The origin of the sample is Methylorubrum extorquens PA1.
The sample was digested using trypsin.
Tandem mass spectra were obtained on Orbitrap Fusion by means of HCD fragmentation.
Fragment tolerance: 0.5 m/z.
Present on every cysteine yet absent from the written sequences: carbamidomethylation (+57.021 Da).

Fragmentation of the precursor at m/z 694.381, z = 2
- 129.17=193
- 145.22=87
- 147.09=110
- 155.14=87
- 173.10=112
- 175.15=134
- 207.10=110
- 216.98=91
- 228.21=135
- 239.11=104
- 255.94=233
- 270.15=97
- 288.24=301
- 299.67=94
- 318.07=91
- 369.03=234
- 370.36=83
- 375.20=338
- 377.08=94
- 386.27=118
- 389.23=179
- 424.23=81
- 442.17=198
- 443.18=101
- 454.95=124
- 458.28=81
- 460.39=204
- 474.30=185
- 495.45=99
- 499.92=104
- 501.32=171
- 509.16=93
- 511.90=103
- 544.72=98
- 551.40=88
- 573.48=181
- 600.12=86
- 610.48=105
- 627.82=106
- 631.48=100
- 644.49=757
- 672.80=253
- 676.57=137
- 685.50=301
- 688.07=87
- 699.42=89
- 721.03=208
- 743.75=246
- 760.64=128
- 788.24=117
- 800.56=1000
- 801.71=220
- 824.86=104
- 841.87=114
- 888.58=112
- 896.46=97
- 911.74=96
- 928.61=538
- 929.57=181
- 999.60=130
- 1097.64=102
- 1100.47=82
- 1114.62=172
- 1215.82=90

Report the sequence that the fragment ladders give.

Taking the precursor at m/z 694.381 with its charge of 2+, we get a neutral mass of 1386.747 Da.

y ladder from the C-terminus, baseline water + proton = 19.018:
y1 175.15: +156.13 = R
y2 288.24: +113.09 = L/I
y3 375.20: +86.96 = S
y4 474.30: +99.10 = V
y5 573.48: +99.18 = V
y6 644.49: +71.01 = A
y(n) 800.56: +156.07 = possibly R, or G + V (order not shown)
y(n) 928.61: +128.05 = K/Q
y(n) 999.60: +70.99 = A
y(n) 1114.62: +115.02 = D
y(n) 1215.82: +101.20 = T
Whole peptide (MH+) minus the last y ion: 171.93 = possibly A + T, or D + G (order not shown)

b series (read from the N-terminus; start 1.007, a proton):
b2 173.10: +172.09 = possibly A + T, or D + G (order not shown)
b4 389.23: +216.13 = possibly D + T, or E + S (order not shown)
b5 460.39: +71.16 = A
b(n) 1100.47: +640.08 = a stretch of undetermined residues
Last b ion to whole peptide (MH+, less water): 269.27 = possibly L/I + R (order not shown)

Combined: (172.09 Da)TDA(K/Q)(156.07 Da)AVVSLR. These steps give only the mass of each gap. I and L are not distinguished.

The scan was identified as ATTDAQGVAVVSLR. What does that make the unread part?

AT weighs 172.085, for the gap of 172.09.
GV weighs 156.090, for the gap of 156.07.
Calculated mass 1386.747 Da; observed 1386.747 Da.

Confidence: 0.99
Identified fragments:
m/z 175.15: y1
m/z 288.24: y2
m/z 375.20: y3
m/z 474.30: y4
m/z 573.48: y5
m/z 644.49: y6
m/z 800.56: y8
m/z 928.61: y9
m/z 999.60: y10
m/z 1114.62: y11
m/z 1215.82: y12
m/z 173.10: b2
m/z 389.23: b4
m/z 460.39: b5
m/z 1100.47: b12
m/z 270.15: y2-H2O
m/z 1097.64: y11-NH3
m/z 155.14: b2-H2O
m/z 442.17: b5-H2O
m/z 896.46: b10-H2O
m/z 145.22: a2
m/z 685.50: precursor-H2O 2+
m/z 801.71: y8 isotope
m/z 929.57: y9 isotope